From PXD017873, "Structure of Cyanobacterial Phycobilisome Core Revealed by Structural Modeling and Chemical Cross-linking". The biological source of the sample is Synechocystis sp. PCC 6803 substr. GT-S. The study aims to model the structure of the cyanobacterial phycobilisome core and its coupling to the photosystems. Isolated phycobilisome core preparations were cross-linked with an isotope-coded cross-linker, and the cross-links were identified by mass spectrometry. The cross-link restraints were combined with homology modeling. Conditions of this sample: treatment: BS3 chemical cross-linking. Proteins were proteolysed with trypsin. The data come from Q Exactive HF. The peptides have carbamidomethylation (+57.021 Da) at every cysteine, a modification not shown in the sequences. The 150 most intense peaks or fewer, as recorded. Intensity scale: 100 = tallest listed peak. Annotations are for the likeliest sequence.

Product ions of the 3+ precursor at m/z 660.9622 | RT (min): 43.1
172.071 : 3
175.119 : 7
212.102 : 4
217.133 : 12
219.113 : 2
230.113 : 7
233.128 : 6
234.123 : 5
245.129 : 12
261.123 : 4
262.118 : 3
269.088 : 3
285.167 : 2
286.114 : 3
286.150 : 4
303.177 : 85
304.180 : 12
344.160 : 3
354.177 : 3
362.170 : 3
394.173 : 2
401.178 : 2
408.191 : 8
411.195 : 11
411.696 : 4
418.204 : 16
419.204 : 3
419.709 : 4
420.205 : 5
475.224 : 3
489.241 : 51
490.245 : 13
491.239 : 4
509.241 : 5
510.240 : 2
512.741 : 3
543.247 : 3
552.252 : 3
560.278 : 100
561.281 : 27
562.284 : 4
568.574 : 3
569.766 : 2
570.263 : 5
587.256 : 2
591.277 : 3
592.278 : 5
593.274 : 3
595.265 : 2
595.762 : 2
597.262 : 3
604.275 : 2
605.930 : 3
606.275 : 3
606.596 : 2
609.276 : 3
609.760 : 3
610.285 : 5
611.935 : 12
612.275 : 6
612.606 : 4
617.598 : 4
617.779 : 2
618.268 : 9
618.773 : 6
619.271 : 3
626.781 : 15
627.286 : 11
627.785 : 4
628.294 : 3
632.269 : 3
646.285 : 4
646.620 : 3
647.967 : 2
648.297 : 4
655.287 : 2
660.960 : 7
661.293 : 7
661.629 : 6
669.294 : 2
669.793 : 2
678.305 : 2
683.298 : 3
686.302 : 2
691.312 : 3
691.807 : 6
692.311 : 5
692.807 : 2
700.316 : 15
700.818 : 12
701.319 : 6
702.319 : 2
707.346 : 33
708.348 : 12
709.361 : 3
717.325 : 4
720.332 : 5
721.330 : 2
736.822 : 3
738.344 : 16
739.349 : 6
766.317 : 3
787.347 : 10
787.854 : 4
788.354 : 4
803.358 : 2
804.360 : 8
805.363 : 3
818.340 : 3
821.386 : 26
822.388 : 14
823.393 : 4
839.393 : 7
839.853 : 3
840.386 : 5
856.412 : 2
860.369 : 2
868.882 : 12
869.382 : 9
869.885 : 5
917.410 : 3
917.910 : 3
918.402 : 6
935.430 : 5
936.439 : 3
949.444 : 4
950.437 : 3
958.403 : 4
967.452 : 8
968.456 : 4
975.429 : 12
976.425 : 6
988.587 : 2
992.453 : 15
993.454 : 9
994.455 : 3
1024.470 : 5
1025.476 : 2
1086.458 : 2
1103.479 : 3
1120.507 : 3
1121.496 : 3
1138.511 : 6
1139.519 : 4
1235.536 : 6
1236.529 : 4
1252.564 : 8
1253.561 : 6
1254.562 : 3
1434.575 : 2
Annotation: no ion series assigned
Ranked matches: no peptide assigned
Precursor neutral mass: 1979.865 Da